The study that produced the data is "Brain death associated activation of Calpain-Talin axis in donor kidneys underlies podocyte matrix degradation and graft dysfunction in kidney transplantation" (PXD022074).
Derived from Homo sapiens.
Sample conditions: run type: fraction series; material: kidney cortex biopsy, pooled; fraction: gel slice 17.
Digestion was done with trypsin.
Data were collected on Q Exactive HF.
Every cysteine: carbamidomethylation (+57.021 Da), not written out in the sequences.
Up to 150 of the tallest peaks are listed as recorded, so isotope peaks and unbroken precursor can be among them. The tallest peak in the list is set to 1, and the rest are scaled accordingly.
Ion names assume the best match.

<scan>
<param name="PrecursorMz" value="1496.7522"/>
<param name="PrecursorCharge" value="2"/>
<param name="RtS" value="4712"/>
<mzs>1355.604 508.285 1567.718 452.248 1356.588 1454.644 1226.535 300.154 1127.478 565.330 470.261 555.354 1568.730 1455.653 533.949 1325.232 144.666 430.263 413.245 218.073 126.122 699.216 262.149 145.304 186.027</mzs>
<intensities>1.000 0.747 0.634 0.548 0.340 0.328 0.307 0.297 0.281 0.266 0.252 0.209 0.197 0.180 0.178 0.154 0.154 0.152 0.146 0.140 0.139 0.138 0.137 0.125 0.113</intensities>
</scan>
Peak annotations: 262.149 [y(2)]; 300.154 [b(3)]; 413.245 [b(4)]; 452.248 [b(5)-H2O]; 470.261 [b(5)]; 508.285 [y(4)]; 565.330 [b(6)-H2O]; 1127.478 [y(9)]; 1226.535 [y(10)]; 1355.604 [y(11)]; 1454.644 [y(12)]; 1455.653 [y(12) isotope]; 1567.718 [y(13)]; 1568.730 [y(13) isotope]
ID: EGLIGLLQEGNTTVLVEVNCETDFVSR, 90%
Molecular formula: C128H210N34O46S | Calculated mass: 2991.4859 Da | Error: +1.3 ppm | Intensity explained: 74% | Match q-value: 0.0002 | Protein's organism: Homo sapiens | Neutral mass: 2991.490 Da | Residues whose order the peaks leave open: E1-L3, L6-V14, N19-D23, F24-V25, S26-R27